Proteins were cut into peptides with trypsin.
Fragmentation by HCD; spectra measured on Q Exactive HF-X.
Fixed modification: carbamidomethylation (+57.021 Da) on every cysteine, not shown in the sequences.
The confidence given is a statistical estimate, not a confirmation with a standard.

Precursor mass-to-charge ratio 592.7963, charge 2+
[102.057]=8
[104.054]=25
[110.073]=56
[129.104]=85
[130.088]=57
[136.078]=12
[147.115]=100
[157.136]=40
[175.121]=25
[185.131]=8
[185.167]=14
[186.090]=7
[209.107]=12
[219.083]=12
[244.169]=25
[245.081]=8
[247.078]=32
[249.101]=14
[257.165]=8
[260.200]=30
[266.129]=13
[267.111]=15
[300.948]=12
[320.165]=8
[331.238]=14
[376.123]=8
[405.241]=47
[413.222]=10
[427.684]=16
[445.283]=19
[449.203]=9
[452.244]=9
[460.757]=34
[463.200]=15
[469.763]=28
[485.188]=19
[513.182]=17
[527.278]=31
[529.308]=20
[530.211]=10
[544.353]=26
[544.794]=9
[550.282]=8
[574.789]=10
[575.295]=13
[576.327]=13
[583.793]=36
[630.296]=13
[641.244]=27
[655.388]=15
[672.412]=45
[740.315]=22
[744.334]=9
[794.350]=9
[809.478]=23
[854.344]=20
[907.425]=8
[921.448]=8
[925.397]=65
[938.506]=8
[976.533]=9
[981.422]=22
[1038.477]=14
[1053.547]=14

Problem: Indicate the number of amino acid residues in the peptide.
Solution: It has 10 residues.

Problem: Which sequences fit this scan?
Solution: MDEHQVNALK
Confidence in the match: confident

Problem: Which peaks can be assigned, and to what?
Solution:
102.057  imm(E)
104.054  imm(M)
110.073  imm(H)
129.104  y1-H2O
130.088  y1-NH3
147.115  y1
157.136  int(AL-CO)
185.131  int(AL)
186.090  int(NA)
219.083  a2
245.081  int(DE)
247.078  b2
249.101  int(EH-H2O)
260.200  y2
266.129  int(HQ)
267.111  int(EH)
331.238  y3
376.123  b3
405.241  y7(2+)
413.222  int(QVNA)
427.684  b7(2+)
445.283  y4
460.757  y8-H2O(2+)
463.200  b8(2+)
469.763  y8(2+)
485.188  a4
513.182  b4
527.278  y9(2+)
544.353  y5
583.793  prec-H2O(2+)
641.244  b5
655.388  y6-NH3
672.412  y6
740.315  b6
809.478  y7
925.397  b8
1038.477  b9
1053.547  y9

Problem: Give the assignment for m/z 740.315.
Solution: The signal at m/z 740.315 corresponds to b6, namely the first 6 residues (MDEHQV), charge 1+.

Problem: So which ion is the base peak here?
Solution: That peak, m/z 147.115, is y1: the last residue (K), charge 1+.

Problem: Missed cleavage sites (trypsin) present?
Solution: No site was missed.